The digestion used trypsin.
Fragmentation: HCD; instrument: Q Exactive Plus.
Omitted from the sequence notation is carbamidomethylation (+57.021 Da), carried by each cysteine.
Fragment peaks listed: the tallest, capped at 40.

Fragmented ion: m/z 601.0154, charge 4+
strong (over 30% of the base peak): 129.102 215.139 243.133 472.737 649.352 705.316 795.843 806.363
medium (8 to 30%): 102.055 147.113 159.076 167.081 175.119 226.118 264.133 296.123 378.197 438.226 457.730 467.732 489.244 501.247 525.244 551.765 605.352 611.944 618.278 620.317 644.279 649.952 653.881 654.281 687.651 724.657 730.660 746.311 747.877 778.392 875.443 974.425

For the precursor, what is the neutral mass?
Using (m/z − 1.00728) × 4, the mass is 2400.032 Da.

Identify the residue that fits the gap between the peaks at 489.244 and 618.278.
That is a gap of 129.034, so it matches glutamate (E) (residue mass 129.043).

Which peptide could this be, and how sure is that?
IEIDNKVS(+79.97)DEEDKTSEGQER
Confidence: 99%
Alternatives: none close

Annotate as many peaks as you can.
102.06	imm E
175.12	y1
215.14	a2
243.13	b2
467.73	y8^2
489.24	y4
525.24	y9^2
618.28	y5
644.28	y16^3
654.28	y11^2
705.32	y6
746.31	y13-H3PO4^2
795.84	y14-H3PO4^2
806.36	y7
974.43	y17-H3PO4^2

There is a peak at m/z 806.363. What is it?
Ion y7 is the peak at m/z 806.363: the last 7 residues (TSEGQER), charge 1+.

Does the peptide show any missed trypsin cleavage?
2 missed: after K6 and K13.

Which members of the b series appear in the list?
b2.